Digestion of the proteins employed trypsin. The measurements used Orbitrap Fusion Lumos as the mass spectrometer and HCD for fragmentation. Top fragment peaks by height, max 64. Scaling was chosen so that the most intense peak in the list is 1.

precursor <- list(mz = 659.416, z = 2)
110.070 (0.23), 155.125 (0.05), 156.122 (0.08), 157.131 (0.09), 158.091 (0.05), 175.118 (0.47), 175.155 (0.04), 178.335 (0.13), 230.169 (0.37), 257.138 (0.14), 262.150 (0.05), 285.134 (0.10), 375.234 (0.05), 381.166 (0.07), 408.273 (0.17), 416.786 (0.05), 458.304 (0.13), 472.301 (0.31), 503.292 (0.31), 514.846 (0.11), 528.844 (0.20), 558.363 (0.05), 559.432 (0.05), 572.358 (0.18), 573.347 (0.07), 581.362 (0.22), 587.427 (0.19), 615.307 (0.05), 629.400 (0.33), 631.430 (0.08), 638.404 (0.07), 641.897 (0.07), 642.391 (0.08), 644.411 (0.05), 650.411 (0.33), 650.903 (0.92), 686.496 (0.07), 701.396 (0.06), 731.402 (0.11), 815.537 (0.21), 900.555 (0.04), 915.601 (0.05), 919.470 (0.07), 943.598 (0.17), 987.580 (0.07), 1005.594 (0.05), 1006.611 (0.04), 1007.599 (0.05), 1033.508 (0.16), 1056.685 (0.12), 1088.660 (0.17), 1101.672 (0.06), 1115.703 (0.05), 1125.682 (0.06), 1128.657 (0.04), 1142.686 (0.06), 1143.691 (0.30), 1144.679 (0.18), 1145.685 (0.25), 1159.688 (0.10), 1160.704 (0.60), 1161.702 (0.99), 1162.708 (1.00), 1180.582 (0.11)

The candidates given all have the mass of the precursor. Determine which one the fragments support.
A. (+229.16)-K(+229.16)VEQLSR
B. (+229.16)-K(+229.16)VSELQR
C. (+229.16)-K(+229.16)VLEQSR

Answer: A ((+229.16)-K(+229.16)VEQLSR). Match counts for b and y ions: 13 for A, 6 for B and 9 for C.

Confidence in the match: 0.99
Explained peaks:
158.091 y1-NH3
175.118 y1
230.169 tag ion
262.150 y2
375.234 y3
472.301 b4²⁺
503.292 y4
528.844 b5²⁺
559.432 a1
572.358 b6²⁺
587.427 b1
615.307 y5-NH3
650.411 precursor-H2O²⁺
650.903 precursor-NH3²⁺
686.496 b2
731.402 y6
815.537 b3
915.601 a4
943.598 b4
1056.685 b5